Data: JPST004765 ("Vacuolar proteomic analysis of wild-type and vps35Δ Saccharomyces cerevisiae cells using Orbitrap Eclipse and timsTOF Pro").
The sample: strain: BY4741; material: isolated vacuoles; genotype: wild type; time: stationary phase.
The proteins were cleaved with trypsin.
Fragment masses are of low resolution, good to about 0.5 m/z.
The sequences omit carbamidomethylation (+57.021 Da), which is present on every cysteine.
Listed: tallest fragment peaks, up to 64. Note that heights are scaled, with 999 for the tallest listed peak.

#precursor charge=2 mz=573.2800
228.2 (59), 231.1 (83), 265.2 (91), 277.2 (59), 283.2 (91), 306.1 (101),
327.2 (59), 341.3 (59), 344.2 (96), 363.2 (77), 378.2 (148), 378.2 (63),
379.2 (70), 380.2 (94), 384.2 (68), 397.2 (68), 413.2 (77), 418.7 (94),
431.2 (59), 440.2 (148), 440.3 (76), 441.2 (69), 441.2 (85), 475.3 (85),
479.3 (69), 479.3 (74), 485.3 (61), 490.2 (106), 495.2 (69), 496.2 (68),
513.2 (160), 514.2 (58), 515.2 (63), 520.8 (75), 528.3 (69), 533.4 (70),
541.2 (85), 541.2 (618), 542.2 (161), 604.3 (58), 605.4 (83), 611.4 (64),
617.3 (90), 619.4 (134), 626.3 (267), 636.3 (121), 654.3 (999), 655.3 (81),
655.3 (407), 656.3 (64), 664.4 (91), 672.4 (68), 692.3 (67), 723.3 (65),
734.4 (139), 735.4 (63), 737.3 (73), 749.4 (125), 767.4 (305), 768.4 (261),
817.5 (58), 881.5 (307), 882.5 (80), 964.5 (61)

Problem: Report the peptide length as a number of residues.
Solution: 9 amino acid residues.

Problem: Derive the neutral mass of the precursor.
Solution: The calculation (m/z − 1.00728) × 2 returns 1144.545 Da.

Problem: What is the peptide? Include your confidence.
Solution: TM[Oxidation]EYILNVF - 0.99

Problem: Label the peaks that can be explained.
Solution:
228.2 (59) [?], 231.1 (83) [b(2)-18], 265.2 (91) [y(2)], 277.2 (59) [?], 283.2 (91) [?], 306.1 (101) [?],
327.2 (59) [?], 341.3 (59) [?], 344.2 (96) [?], 363.2 (77) [?], 378.2 (148) [b(3)], 378.2 (63) [?],
379.2 (70) [?], 380.2 (94) [?], 384.2 (68) [?], 397.2 (68) [?], 413.2 (77) [?], 418.7 (94) [?],
431.2 (59) [?], 440.2 (148) [?], 440.3 (76) [?], 441.2 (69) [?], 441.2 (85) [?], 475.3 (85) [y(4)-17],
479.3 (69) [?], 479.3 (74) [?], 485.3 (61) [?], 490.2 (106) [?], 495.2 (69) [?], 496.2 (68) [?],
513.2 (160) [a(4)], 514.2 (58) [?], 515.2 (63) [?], 520.8 (75) [?], 528.3 (69) [?], 533.4 (70) [?],
541.2 (85) [?], 541.2 (618) [b(4)], 542.2 (161) [b(4)+i], 604.3 (58) [?], 605.4 (83) [y(5)], 611.4 (64) [?],
617.3 (90) [?], 619.4 (134) [?], 626.3 (267) [a(5)], 636.3 (121) [b(5)-18], 654.3 (999) [b(5)], 655.3 (81) [b(5)+i],
655.3 (407) [?], 656.3 (64) [?], 664.4 (91) [?], 672.4 (68) [?], 692.3 (67) [?], 723.3 (65) [?],
734.4 (139) [?], 735.4 (63) [?], 737.3 (73) [?], 749.4 (125) [b(6)-18], 767.4 (305) [b(6)], 768.4 (261) [?],
817.5 (58) [?], 881.5 (307) [b(7)], 882.5 (80) [b(7)+i], 964.5 (61) [?]

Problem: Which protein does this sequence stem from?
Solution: Aminopeptidase Y (APE3, P37302), residues 117 to 125.

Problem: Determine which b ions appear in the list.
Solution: b3, b4, b5, b6 and b7.